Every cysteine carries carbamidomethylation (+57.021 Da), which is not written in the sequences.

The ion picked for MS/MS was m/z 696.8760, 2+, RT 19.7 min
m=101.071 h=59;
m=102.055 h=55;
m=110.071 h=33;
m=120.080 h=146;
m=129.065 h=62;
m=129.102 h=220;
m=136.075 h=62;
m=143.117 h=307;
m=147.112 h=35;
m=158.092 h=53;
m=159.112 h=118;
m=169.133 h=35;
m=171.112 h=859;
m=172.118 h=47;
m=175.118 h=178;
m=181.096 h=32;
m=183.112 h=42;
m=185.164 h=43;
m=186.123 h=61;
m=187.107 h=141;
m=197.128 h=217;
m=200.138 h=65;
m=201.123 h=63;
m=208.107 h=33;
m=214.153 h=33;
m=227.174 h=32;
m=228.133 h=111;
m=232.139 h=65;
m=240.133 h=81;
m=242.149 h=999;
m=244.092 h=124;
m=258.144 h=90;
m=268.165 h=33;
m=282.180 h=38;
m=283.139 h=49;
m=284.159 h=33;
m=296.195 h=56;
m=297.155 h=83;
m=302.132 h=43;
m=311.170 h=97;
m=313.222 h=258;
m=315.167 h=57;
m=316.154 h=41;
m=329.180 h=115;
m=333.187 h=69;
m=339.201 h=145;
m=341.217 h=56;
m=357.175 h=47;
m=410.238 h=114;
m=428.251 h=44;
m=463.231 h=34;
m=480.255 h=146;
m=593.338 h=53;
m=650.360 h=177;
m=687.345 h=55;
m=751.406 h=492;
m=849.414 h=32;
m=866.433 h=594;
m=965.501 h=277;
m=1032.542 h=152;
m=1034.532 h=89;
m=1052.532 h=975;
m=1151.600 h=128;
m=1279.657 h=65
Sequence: LGAVSVDTGIFTGR
Probability: 99%
Formula: C61H101N17O20; Theoretical neutral mass: 1391.7409 Da; Precursor error: -2.5 ppm; Share of listed intensity explained: 76%; Bonds covered: 13 of 13; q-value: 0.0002; Stretches of unproven order: none
Fragment matches: 242.15 = b3; 1052.53 = y10; 171.11 = b2; 866.43 = y8; 751.41 = y7; 143.12 = a2; 965.50 = y9; 313.22 = a4; 175.12 = y1; 650.36 = y6; 480.26 = y4; 120.08 = immonium F; 187.11 = internal VS; 1151.60 = y11; 159.11 = internal VS-CO; 410.24 = b5-H2O; 228.13 = internal GAV; 258.14 = internal AVS; 240.13 = internal AVS-H2O; 333.19 = y3; 1279.66 = y13; 232.14 = y2; 129.07 = internal GA; 101.07 = internal GA-CO; 315.17 = internal GAVS; 341.22 = b4; 158.09 = y1-NH3; 593.34 = y5; 172.12 = b2 isotope; 428.25 = b5; 302.13 = internal SVD; 463.23 = y4-NH3; 214.15 = a3; 849.41 = y8-NH3

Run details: The peptides come from proteins digested with trypsin. The fragmentation method was HCD, and the measurements were made on Q Exactive HF.